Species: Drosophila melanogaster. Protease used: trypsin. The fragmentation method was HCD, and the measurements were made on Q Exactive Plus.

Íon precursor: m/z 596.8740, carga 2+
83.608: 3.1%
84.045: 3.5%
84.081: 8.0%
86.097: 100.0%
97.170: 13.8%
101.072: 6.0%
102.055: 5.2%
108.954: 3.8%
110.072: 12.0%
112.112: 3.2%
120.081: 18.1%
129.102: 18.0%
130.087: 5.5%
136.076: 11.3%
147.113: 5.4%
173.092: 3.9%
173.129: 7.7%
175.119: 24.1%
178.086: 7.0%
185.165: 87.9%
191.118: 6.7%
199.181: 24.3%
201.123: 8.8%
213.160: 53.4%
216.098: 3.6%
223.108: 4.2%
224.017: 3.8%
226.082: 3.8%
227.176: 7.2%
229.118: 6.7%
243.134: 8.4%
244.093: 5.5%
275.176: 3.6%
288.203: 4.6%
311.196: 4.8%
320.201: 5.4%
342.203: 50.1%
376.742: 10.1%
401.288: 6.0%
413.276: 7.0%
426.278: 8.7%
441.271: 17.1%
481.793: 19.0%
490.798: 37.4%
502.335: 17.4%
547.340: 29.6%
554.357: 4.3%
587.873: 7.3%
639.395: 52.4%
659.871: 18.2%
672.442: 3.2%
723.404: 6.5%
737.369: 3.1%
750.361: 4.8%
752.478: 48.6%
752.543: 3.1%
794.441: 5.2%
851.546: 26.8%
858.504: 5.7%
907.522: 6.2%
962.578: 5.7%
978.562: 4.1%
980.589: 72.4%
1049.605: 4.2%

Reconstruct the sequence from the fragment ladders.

Since the precursor at m/z 596.8740 has charge 2+, its neutral mass is 1191.733 Da.

y ions, from the C-terminus, starting at water plus a proton (19.018):
y1 175.119: +156.101 = R
y2 288.203: +113.084 = L/I
y3 401.288: +113.085 = L/I
y4 502.335: +101.047 = T
y5 639.395: +137.060 = H
y6 752.478: +113.083 = L/I
y7 851.546: +99.068 = V
y8 980.589: +129.043 = E
Step from the last y ion to MH+: 212.15 = tentatively L/I + V, order unknown

b ions in order from the N-terminus, measured from a proton (1.007):
b2 213.160: +212.153 = tentatively L/I + V, order unknown
b3 342.203: +129.043 = E
b4 441.271: +99.068 = V
b5 554.357: +113.086 = L/I

Putting the steps together: [212.153 Da]EVLHTLLR. This is not a full sequence. Mass does not tell L from I, so L stands for either.

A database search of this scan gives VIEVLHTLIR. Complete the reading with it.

- VI: calculated 212.152, observed 212.153
Calculated mass 1191.734 Da; observed 1191.733 Da.

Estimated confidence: 0.99
Ions assigned:
- immonium L/I, 86.097
- a2, 185.165
- y8, 980.589
- b2, 213.160
- y5, 639.395
- b3, 342.203
- y6, 752.478
- y8²⁺, 490.798
- y9²⁺, 547.340
- y7, 851.546
- int LI-CO, 199.181
- y1, 175.119
- y8-H2O²⁺, 481.793
- y4, 502.335
- b4, 441.271
- immonium H, 110.072
- y6²⁺, 376.742
- int EV-CO, 201.123
- y7²⁺, 426.278
- int IE, 243.134
- precursor-H2O²⁺, 587.873
- int LI, 227.176
- a4, 413.276
- int EV, 229.118
- y3, 401.288
- y8-H2O, 962.578
- y5²⁺, 320.201
- immonium E, 102.055
- y5-H2O²⁺, 311.196
- y2, 288.203
- b5, 554.357
- immonium E-H2O, 84.045